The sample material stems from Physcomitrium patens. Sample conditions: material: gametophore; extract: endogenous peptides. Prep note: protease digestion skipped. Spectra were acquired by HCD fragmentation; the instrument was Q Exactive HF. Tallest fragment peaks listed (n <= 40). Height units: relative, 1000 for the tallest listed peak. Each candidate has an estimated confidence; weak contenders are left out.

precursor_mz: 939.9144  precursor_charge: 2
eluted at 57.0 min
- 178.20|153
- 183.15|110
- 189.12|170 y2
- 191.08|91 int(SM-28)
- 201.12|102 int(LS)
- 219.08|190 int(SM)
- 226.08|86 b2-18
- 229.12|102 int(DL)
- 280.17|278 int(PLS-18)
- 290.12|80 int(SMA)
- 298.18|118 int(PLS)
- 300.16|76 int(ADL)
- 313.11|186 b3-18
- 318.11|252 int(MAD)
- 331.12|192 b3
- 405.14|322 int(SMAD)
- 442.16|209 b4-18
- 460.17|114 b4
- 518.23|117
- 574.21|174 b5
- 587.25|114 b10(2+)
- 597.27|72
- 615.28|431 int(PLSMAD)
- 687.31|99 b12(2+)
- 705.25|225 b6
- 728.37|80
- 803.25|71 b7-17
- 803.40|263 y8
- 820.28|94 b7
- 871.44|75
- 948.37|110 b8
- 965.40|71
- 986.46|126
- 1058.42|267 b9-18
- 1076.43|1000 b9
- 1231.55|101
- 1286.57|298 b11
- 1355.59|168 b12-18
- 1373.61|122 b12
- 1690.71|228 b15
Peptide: [Acetyl]-SNSENMDKQPLSMADLG [99%]
Theoretical neutral mass: 1877.8135 Da
Mass error: +0.4 ppm
Share of listed intensity explained: 87%
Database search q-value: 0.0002
Protein match: Uncharacterized protein (LOC112277494, A9TVZ4)
Protein's organism: Physcomitrium patens
Residues the ladder does not order: S1-S3, M13-D15, L16-G17